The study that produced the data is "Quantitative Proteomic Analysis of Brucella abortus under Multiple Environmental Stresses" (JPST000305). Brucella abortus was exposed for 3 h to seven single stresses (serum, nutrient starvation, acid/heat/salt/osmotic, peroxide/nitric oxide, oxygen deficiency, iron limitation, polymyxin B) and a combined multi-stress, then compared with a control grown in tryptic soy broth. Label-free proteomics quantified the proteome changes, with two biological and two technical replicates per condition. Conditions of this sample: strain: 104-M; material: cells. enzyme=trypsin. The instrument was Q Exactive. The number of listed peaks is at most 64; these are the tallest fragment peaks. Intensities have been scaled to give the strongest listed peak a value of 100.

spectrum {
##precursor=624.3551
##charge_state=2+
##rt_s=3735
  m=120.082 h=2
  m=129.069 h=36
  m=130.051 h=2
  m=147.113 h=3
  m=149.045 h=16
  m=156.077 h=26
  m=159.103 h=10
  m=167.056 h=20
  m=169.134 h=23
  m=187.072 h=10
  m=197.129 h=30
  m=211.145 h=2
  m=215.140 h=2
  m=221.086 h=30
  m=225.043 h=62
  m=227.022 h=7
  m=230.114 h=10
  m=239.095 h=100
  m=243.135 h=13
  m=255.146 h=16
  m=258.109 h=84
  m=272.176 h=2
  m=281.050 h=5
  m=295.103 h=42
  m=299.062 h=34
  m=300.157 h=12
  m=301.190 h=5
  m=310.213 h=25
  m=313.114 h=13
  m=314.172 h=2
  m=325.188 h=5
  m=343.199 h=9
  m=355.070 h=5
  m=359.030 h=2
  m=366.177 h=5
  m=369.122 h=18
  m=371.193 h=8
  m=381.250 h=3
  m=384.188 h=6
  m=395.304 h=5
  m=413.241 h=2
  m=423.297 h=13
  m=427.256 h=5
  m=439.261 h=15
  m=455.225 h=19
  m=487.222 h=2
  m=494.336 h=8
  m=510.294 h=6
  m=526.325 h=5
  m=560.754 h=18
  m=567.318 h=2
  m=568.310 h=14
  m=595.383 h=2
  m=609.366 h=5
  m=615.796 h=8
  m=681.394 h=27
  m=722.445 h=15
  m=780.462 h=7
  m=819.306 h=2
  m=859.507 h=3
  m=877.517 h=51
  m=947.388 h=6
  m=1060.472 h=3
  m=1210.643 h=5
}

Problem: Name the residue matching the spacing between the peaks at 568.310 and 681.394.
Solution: The distance between the peaks is 113.084, which fits the residue mass of leucine or isoleucine (L/I), 113.084.

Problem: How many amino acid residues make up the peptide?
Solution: A total of 12 residues.

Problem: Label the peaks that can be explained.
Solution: 156.08 (y1); 230.11 (a3); 255.15 (y2); 258.11 (b3); 300.16 (internal-GEL); 310.21 (internal-LPV); 314.17 (internal-IAE); 343.20 (a4); 366.18 (y3-H2O); 371.19 (b4); 384.19 (y3); 413.24 (internal-IAEV); 423.30 (internal-LPVL); 427.26 (internal-LIAE); 439.26 (y8++); 455.23 (y4); 494.34 (internal-PVLIA); 567.32 (b6); 568.31 (y5); 681.39 (y6); 780.46 (y7); 859.51 (y8-H2O); 877.52 (y8)

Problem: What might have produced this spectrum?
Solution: AGELPVLIAEVH
Confidence: 99%